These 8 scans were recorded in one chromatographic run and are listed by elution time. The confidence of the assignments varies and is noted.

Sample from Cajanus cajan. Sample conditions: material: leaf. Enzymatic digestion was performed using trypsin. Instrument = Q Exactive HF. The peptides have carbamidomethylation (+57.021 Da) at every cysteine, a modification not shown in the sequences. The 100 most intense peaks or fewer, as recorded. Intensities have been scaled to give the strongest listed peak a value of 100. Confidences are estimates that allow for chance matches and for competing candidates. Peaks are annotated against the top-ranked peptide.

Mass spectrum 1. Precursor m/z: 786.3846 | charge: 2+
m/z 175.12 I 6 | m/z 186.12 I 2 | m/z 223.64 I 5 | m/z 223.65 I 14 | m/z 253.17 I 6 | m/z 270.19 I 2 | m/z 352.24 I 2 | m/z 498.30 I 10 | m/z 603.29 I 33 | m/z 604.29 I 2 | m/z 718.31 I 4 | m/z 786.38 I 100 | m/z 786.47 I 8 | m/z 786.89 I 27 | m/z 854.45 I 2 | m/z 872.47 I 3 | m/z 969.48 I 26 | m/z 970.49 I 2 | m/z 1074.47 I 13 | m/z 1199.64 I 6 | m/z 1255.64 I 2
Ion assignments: 175.12 is y1, 253.17 is b2-NH3, 270.19 is b2, 352.24 is b3-NH3, 498.30 is b4, 603.29 is y6, 604.29 is y6 13C, 718.31 is y7, 786.38 is parent++, 786.89 is parent++ 13C, 854.45 is b7, 969.48 is b8, 1074.47 is y10
Matches:
1. IRVEPQMN[Deamidated]GGGQER (prob. 90%)

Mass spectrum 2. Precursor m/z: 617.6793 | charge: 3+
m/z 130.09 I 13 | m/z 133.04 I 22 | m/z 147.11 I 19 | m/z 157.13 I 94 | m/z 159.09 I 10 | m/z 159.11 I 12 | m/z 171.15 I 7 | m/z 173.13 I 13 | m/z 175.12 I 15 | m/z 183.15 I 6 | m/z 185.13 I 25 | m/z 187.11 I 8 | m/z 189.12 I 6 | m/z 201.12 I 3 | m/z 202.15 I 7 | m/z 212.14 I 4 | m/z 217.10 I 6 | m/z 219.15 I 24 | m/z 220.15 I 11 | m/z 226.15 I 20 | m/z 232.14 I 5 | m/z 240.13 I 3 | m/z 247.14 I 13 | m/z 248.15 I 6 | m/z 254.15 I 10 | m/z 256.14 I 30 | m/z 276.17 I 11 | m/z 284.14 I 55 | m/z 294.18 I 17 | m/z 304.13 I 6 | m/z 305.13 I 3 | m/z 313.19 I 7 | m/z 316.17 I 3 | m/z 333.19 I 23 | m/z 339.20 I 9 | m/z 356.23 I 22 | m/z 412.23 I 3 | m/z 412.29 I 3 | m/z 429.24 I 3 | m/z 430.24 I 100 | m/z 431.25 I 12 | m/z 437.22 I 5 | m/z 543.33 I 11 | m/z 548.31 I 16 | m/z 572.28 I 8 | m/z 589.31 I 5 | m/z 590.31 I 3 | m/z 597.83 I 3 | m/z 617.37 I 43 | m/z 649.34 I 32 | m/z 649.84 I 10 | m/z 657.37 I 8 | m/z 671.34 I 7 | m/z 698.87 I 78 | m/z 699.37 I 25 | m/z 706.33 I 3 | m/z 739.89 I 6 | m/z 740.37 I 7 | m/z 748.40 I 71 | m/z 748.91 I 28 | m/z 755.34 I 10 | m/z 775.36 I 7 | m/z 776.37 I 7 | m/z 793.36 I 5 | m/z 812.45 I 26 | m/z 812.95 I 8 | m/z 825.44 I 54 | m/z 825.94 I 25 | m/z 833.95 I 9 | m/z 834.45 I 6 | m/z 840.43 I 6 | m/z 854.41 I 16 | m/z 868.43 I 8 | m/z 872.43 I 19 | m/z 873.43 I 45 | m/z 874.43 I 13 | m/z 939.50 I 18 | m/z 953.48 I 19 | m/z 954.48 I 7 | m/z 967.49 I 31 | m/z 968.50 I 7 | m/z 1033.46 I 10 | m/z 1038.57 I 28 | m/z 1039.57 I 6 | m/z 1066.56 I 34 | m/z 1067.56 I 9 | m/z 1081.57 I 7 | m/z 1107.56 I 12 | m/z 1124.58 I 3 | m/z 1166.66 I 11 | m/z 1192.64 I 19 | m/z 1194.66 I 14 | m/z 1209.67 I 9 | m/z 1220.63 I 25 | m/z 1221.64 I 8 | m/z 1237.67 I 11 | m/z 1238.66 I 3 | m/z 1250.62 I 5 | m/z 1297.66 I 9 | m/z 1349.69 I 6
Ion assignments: 130.09 is y1-NH3, 147.11 is y1, 157.13 is a2, 159.09 is W immonium, 159.11 is int VS-CO, 185.13 is b2, 187.11 is int VS, 219.15 is b4-H2O++, 256.14 is int PW-CO, 284.14 is int PW, 316.17 is y2-NH3, 333.19 is y2, 339.20 is b3-NH3, 356.23 is b3, 412.23 is y3-H2O, 430.24 is y3, 431.25 is y3 13C, 543.33 is y4, 548.31 is y9++, 597.83 is b11++, 649.34 is y11++, 649.84 is y11++ 13C, 657.37 is y5, 698.87 is y12++, 699.37 is y12++ 13C, 739.89 is y13-NH3++, 748.40 is y13++, 748.91 is y13++ 13C, 825.44 is y14-NH3++, 825.94 is y14-NH3++ 13C, 833.95 is y14++, 834.45 is y14++ 13C, 939.50 is y8, 1166.66 is a11, 1194.66 is b11, 1297.66 is y11
Matches:
1. AIK[Carbamyl]VVSDRNPANLPWK (prob. 90%)

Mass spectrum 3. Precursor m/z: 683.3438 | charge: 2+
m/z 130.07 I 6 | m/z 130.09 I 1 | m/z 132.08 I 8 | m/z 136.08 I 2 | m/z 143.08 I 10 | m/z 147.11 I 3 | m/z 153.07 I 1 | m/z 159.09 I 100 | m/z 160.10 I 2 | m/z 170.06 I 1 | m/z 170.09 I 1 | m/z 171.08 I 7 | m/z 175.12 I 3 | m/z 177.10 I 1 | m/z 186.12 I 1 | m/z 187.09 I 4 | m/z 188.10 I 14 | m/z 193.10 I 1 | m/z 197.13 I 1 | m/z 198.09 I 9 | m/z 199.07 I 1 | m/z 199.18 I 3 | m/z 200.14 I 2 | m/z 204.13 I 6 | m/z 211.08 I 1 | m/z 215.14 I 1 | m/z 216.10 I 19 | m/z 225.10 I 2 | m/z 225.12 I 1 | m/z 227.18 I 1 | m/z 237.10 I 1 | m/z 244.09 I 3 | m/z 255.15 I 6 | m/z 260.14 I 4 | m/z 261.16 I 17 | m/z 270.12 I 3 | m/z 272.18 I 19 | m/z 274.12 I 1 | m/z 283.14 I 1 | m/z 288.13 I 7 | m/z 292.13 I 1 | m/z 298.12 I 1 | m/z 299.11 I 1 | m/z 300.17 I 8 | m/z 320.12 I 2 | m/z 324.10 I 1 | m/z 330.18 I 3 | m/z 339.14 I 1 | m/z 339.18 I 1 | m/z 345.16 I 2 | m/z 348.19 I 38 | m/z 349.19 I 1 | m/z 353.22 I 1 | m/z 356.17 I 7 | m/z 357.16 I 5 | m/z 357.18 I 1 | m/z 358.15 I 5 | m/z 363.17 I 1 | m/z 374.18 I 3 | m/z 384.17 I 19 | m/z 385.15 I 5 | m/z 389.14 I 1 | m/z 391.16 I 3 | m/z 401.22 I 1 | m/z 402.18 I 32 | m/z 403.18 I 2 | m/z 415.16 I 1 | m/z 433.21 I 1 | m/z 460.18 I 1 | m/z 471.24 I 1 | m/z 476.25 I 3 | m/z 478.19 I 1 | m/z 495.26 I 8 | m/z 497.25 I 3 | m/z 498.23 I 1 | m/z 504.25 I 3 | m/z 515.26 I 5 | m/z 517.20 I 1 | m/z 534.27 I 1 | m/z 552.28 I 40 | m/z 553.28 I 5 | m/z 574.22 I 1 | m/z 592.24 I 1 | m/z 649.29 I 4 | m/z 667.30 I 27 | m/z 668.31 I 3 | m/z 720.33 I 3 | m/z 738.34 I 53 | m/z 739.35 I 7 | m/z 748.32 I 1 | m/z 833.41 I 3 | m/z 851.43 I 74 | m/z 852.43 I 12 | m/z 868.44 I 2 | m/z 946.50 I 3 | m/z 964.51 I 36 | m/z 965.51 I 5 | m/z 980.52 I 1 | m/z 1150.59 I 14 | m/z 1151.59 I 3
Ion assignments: none made
Matches: not identified

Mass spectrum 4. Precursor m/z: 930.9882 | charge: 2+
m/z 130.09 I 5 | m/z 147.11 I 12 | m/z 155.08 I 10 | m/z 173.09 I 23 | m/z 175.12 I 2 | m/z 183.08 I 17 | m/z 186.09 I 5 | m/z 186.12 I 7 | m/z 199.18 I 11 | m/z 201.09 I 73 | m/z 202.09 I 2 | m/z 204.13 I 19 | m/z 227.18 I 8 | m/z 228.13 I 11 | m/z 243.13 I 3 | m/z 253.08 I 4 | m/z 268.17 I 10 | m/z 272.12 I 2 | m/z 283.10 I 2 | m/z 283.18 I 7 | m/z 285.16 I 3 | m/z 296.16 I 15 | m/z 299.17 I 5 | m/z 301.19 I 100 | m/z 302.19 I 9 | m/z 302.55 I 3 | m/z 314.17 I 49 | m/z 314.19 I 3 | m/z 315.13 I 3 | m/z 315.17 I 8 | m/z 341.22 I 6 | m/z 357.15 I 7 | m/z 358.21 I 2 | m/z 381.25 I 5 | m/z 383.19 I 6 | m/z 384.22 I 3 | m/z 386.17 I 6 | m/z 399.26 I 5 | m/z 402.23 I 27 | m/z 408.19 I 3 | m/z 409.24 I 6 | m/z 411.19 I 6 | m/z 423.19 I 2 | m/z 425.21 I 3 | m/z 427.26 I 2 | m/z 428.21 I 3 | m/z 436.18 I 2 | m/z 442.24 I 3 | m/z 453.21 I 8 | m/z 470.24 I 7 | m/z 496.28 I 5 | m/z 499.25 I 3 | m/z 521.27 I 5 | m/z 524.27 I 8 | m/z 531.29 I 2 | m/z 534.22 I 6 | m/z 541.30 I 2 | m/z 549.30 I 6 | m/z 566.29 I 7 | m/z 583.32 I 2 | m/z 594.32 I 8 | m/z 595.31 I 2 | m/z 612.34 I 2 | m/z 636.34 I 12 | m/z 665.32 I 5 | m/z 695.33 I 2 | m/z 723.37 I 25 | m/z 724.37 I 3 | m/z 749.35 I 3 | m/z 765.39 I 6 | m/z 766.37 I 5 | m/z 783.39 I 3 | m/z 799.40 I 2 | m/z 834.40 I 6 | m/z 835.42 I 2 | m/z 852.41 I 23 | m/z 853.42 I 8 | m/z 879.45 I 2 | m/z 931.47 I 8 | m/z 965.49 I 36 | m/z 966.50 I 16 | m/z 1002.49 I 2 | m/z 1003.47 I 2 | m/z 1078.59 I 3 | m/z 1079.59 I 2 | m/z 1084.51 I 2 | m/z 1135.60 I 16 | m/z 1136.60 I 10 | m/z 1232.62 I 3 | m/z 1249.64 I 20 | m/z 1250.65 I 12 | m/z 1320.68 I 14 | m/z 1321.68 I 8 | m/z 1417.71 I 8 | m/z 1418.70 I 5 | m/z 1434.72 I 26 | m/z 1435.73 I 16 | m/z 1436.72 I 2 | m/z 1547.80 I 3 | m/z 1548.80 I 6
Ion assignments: none made
Matches: unassigned

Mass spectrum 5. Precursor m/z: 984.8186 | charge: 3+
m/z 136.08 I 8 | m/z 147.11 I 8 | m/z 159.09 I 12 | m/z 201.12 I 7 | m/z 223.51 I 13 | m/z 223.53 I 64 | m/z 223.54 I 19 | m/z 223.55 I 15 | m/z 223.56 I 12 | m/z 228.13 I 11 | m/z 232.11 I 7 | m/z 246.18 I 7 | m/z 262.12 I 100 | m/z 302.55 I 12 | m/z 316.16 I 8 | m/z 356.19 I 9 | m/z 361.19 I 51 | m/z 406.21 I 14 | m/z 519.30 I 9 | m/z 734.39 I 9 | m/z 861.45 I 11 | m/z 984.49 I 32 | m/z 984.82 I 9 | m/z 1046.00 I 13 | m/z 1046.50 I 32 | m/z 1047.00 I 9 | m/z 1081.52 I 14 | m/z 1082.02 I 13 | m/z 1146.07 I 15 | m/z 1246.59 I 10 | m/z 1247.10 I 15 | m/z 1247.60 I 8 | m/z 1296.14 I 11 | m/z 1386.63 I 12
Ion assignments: 147.11 is y1, 159.09 is W immonium, 246.18 is y2, 262.12 is b2, 361.19 is b3, 406.21 is y3, 519.30 is y4, 861.45 is b8, 984.49 is parent+++, 984.82 is parent+++ 13C, 1046.00 is y17++, 1046.50 is y17++ 13C, 1047.00 is y17++ 13C2, 1081.52 is y18++, 1082.02 is y18++ 13C, 1246.59 is y21++, 1296.14 is y22++
Matches:
1. FNVVSDKAPQDNELRDAEFAWLCVK isolated at M+1 (prob. 90%)

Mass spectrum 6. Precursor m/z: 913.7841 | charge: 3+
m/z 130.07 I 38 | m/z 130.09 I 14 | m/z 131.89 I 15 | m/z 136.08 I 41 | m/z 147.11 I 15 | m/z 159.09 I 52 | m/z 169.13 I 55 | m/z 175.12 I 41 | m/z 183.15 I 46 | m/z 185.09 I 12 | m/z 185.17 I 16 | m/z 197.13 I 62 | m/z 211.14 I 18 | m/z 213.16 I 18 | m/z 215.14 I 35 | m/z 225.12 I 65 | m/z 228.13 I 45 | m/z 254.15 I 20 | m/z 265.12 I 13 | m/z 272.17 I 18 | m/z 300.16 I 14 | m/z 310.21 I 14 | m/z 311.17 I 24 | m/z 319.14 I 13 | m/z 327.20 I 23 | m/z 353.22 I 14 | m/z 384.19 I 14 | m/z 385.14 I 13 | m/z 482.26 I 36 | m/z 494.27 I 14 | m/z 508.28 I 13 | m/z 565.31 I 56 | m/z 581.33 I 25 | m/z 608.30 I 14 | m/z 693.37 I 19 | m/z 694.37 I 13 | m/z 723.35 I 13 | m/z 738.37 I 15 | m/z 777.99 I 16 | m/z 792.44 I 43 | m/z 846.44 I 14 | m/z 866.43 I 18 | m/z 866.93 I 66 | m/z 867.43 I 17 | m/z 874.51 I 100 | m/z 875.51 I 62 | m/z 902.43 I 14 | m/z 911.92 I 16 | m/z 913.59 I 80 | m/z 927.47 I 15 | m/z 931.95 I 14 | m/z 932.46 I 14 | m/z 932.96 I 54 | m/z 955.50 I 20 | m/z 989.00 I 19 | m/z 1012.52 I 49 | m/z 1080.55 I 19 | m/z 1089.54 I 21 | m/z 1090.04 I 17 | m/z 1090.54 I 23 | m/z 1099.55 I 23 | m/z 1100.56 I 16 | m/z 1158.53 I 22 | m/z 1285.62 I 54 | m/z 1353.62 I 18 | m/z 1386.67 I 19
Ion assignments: 136.08 is Y immonium, 159.09 is W immonium, 175.12 is y1, 185.17 is a2, 213.16 is b2, 310.21 is b3, 494.27 is y4, 565.31 is y5, 693.37 is y6, 694.37 is y6 13C, 792.44 is y7, 955.50 is y8, 1012.52 is y9, 1099.55 is y10, 1100.56 is y10 13C, 1285.62 is y12, 1386.67 is y13
Matches:
1. IVPVLSEPDESWTGESGYVQAAFTR isolated at M+1 (prob. 99%)

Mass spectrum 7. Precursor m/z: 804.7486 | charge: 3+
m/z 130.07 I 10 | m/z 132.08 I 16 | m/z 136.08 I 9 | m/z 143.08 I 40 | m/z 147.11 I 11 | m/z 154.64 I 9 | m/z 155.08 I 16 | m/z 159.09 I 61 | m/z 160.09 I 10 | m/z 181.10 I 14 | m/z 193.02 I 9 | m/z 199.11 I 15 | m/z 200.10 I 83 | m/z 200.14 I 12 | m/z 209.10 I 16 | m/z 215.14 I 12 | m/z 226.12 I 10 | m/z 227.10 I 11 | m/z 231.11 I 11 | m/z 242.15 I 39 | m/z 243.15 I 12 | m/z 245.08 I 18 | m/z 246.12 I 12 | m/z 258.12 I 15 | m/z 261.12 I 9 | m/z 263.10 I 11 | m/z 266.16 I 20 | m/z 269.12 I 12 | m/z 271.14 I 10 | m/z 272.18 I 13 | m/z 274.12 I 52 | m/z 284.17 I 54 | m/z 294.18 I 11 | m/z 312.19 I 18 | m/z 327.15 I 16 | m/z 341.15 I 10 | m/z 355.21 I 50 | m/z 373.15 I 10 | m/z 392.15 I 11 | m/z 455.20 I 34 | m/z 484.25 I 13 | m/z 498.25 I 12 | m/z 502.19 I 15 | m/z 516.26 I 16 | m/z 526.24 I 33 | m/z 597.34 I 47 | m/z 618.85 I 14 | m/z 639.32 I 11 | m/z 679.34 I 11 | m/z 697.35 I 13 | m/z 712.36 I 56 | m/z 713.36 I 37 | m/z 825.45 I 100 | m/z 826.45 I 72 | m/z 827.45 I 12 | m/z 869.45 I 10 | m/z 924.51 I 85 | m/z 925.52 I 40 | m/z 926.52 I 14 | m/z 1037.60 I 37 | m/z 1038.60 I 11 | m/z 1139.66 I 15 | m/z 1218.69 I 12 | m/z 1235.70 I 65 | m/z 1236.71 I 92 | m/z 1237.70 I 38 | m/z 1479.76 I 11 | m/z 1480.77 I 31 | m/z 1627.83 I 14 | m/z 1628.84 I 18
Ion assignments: 143.08 is b2, 147.11 is y1, 159.09 is W immonium, 160.09 is W immonium 13C, 181.10 is int PT-H2O, 199.11 is int PT, 200.10 is b3, 209.10 is int AH, 215.14 is int TL, 227.10 is int EP, 242.15 is int IQ, 243.15 is a4, 245.08 is int DE, 246.12 is int SW-CO, 263.10 is int FD, 266.16 is y2-H2O, 271.14 is b4, 274.12 is int SW, 284.17 is y2, 294.18 is int PTL-H2O, 312.19 is int PTL, 355.21 is y3, 392.15 is int FDE, 484.25 is y4, 526.24 is b6-H2O, 597.34 is y5, 639.32 is b7-H2O, 712.36 is y6, 713.36 is y6 13C, 825.45 is y7, 826.45 is y7 13C, 869.45 is y15-NH3++, 924.51 is y8, 925.52 is y8 13C, 926.52 is y8 13C2, 1037.60 is y9, 1038.60 is y9 13C, 1235.70 is y11, 1236.71 is y11 13C, 1237.70 is y11 13C2, 1479.76 is y13, 1480.77 is y13 13C
Matches:
1. AAGASWIQFDEPTLVLDLEAHK isolated at M+1 (prob. 99%)

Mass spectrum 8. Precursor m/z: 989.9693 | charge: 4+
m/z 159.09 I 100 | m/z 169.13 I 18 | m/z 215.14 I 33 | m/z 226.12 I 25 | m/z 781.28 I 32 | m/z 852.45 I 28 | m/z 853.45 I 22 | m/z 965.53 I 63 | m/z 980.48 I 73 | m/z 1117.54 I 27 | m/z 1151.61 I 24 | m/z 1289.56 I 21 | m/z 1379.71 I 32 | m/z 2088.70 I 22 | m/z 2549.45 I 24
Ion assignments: 159.09 is W immonium, 852.45 is b8, 853.45 is b8 13C, 965.53 is b9, 980.48 is y9, 1117.54 is y10, 1151.61 is b10
Matches:
1. SPEKDPVVLWLNGGPGCSSFDGFVYEHGPFNFEAAK isolated at M+2 (prob. 55%)